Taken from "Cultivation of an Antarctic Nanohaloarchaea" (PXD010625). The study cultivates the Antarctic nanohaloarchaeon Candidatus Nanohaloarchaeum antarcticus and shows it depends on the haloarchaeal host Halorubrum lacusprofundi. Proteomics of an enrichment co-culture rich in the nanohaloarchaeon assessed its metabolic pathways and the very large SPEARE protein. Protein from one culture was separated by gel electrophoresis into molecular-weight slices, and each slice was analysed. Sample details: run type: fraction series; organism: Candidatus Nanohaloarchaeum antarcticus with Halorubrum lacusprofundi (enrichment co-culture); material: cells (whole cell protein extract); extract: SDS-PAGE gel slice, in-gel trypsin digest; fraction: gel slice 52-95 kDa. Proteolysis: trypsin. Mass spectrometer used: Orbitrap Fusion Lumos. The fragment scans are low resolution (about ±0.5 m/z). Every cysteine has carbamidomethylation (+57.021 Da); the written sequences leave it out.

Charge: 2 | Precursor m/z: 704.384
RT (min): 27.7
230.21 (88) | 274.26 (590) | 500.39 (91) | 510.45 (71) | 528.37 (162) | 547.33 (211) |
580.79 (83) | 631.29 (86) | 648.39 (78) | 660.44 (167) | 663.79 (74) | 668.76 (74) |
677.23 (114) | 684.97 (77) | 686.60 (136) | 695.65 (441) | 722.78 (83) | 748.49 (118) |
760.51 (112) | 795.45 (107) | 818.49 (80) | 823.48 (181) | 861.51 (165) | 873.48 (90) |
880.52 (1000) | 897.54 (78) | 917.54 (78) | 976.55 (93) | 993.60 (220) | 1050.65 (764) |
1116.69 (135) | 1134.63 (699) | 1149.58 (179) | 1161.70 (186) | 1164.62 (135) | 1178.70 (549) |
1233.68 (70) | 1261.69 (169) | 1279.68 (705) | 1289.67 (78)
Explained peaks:
274.26,y2 +VR
547.33,y5 +GTD
660.44,y6 +L
823.48,y7 +Y
880.52,y8 +G
993.60,y9 +I
1050.65,y10 +G
1178.70,y11 +Q
1279.68,y12 +T
230.21,b2 +KT
528.37,b5 +QGI
748.49,b7 +GY
861.51,b8 +L
1134.63,b11 +GTD
1233.68,b12 +V
976.55,y9-NH3
1161.70,y11-NH3
1261.69,y12-H2O
510.45,b5-H2O
1116.69,b11-H2O
500.39,a5
695.65,precursor-H2O++
Top candidate: KTQGIGYLGTDVR [99%]
Modifications: none
Matched intensity: 80%
Measured neutral mass: 1406.753 Da